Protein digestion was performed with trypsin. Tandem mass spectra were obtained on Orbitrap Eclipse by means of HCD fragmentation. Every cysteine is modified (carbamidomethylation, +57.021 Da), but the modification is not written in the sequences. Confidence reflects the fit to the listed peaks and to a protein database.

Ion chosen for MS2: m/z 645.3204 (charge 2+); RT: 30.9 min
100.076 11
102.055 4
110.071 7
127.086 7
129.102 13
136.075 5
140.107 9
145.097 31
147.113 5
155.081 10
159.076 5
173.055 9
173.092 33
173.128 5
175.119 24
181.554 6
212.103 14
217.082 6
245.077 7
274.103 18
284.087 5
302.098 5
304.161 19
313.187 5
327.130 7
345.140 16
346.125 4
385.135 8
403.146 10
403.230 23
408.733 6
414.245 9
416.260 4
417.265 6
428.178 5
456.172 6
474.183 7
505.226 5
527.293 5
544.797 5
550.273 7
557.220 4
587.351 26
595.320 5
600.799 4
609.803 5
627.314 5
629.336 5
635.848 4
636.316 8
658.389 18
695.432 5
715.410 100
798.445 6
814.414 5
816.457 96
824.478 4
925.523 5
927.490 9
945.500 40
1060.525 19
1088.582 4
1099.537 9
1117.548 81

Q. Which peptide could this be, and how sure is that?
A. ATGDETGAK[+56.0262]VER
Conf.: fairly confident, 90%
Competing matches: n/a

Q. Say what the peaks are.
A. 102.055 = Imm-E | 145.097 = a2 | 155.081 = b2-H2O | 159.076 = int TG | 173.055 = int GD | 173.092 = b2 | 175.119 = y1 | 212.103 = b3-H2O | 217.082 = int DE-CO | 245.077 = int DE | 274.103 = int TGD | 284.087 = int GDE-H2O | 302.098 = int GDE | 304.161 = y2 | 313.187 = int GAK[+56.0262] | 327.130 = b4-H2O | 345.140 = b4 | 346.125 = int DET | 403.146 = int TGDE | 403.230 = y3 | 408.733 = y7^2+ | 456.172 = b5-H2O | 474.183 = b5 | 550.273 = y10-H2O^2+ | 557.220 = b6-H2O | 587.351 = y4 | 600.799 = y11-H2O^2+ | 609.803 = y11^2+ | 636.316 = p-H2O^2+ | 658.389 = y5 | 715.410 = y6 | 798.445 = y7-H2O | 816.457 = y7 | 927.490 = y8-H2O | 945.500 = y8 | 1060.525 = y9 | 1099.537 = y10-H2O | 1117.548 = y10

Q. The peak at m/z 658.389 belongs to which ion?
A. You are looking at y5 at m/z 658.389, which corresponds to the last 5 residues (AKVER), charge 1+.

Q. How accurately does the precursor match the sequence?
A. m/z (calc) = 645.3202; error = +0.3 ppm.

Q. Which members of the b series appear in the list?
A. b2, b4 and b5.